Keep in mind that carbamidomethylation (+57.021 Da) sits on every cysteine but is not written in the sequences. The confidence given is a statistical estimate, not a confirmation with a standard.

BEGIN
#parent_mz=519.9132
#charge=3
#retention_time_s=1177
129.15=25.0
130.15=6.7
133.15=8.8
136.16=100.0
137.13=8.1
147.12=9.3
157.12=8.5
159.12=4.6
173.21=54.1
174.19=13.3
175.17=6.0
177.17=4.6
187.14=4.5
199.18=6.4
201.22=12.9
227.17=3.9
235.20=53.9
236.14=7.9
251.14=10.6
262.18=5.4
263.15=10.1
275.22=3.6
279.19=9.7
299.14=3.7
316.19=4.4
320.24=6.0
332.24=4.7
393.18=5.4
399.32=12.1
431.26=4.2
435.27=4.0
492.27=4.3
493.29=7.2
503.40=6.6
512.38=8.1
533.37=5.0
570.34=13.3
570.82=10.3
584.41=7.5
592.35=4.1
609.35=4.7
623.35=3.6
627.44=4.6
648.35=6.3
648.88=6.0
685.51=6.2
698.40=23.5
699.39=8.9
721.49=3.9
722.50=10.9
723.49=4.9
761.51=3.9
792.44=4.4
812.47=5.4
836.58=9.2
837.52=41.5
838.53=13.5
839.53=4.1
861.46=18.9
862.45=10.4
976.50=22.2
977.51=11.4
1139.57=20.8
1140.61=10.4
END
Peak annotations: 147.12: y1 +K | 262.18: y2 +D | 399.32: y3 +H | 512.38: y4 +L | 698.40: y6 +GE | 861.46: y7 +Y | 976.50: y8 +D | 1139.57: y9 +Y | 570.34: y9 2+ | 648.35: y11 2+ +GV | 263.15: b2 +YV | 320.24: b3 +G | 129.15: y1-H2O | 623.35: y5-H2O | 235.20: a2 | 136.16: immonium Y | 699.39: y6 isotope | 862.45: y7 isotope | 977.51: y8 isotope | 1140.61: y9 isotope
Peptide call: YVGVYDYGELHDK (99%)
PTMs: none
Elemental formula: C72H100N16O23
Theoretical neutral mass: 1556.7147 Da
Explained intensity: 51%
Protein: Uncharacterized protein (Nmar_1574, A9A5Z2)
Location: 19-31
Protein's organism: Nitrosopumilus maritimus

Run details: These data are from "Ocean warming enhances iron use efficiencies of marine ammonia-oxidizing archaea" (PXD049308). Sample: Nitrosopumilus maritimus SCM1. Recorded for this sample: strain: SCM1; material: whole cells; medium: trace metal clean medium with 1 mM ammonia. Digestion enzyme: trypsin. These spectra were measured on Orbitrap Fusion. Expect fragment mass errors of up to 0.5 m/z.